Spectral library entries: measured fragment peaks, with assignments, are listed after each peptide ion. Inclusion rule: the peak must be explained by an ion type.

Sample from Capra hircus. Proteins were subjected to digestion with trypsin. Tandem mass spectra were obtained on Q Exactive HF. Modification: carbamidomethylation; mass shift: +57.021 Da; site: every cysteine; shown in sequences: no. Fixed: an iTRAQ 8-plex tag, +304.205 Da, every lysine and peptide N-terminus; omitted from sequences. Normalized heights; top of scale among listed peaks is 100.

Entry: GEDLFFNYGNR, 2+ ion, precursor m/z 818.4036
(102.055, 25) = E immonium
(112.087, 16) = R-17 immonium
(136.076, 60) = Y immonium
(175.119, 98) = y1
(272.137, 20) = y2-17
(362.231, 49) = b1
(491.279, 16) = b2
(509.245, 21) = y4
(606.300, 100) = b3
(623.286, 22) = y5
(719.383, 43) = b4
(770.364, 21) = y6
(838.459, 22) = a5
(866.450, 28) = b5
(917.426, 27) = y7
(1030.519, 93) = y8
(1145.537, 28) = y9
Confidence in the match: 0.99

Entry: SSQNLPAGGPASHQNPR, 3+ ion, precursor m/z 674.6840
(101.071, 11) = Q immonium
(110.072, 16) = H immonium
(141.103, 16) = internal-PA-28
(169.098, 12) = internal-PA
(175.119, 29) = y1
(392.239, 26) = b1
(453.735, 12) = y8(2+)
(607.329, 33) = b3
(693.382, 12) = a4
(721.373, 100) = b4
(738.369, 25) = y6
(834.460, 16) = b5
(906.450, 18) = y8
(1020.500, 25) = y10
(1091.539, 24) = y11
(1188.574, 38) = y12
(1189.582, 39) = y12 iso1
Confidence in the match: 0.99

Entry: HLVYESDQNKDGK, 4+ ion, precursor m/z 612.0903
(101.071, 5) = Q immonium
(102.055, 2) = E immonium
(110.071, 50) = H immonium
(136.076, 30) = Y immonium
(185.165, 6) = internal-LV-28
(203.067, 1) = internal-SD
(213.160, 3) = internal-LV
(221.637, 97) = b1(2+)
(235.144, 5) = internal-VY-28
(244.093, 2) = internal-DQ
(263.139, 2) = internal-VY
(278.180, 47) = b2(2+)
(305.209, 18) = tag ion
(327.714, 20) = b3(2+)
(331.126, 2) = internal-SDQ
(380.144, 2) = internal-YES
(409.245, 3) = b4(2+)
(414.273, 21) = a1
(442.268, 100) = b1
(451.315, 5) = y1
(473.764, 3) = b5(2+)
(508.336, 21) = y2
(527.358, 5) = a2
(528.337, 3) = y4(2+)
(548.335, 1) = internal-KD
(555.352, 21) = b2
(585.354, 2) = y5(2+)
(605.353, 2) = y3-18
(623.363, 12) = y3
(626.430, 2) = a3
(640.376, 1) = y6-18(2+)
(640.869, 4) = y6-17(2+)
(649.385, 3) = y6(2+)
(654.420, 12) = b3
(706.895, 2) = y7(2+)
(750.413, 4) = y8(2+)
(805.930, 1) = y9-18(2+)
(814.937, 2) = y9(2+)
(817.479, 2) = b4
(896.465, 3) = y10(2+)
(946.518, 2) = b5
(1148.581, 2) = b7
Confidence in the match: 0.99

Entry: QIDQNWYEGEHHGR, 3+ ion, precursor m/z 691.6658
(101.071, 13) = Q immonium
(110.071, 70) = H immonium
(112.087, 5) = R-17 immonium
(136.076, 35) = Y immonium
(159.092, 100) = W immonium
(175.119, 36) = y1
(195.090, 7) = internal-HG
(229.117, 6) = internal-ID
(232.141, 22) = y2
(275.126, 9) = internal-HH
(324.131, 5) = internal-GEH
(352.172, 8) = y3-17
(369.198, 24) = y3
(433.267, 69) = b1
(506.258, 27) = y4
(546.355, 19) = b2
(661.383, 42) = b3
(789.440, 16) = b4
(821.367, 33) = y7
(903.483, 33) = b5
(984.429, 36) = y8
Confidence in the match: 0.99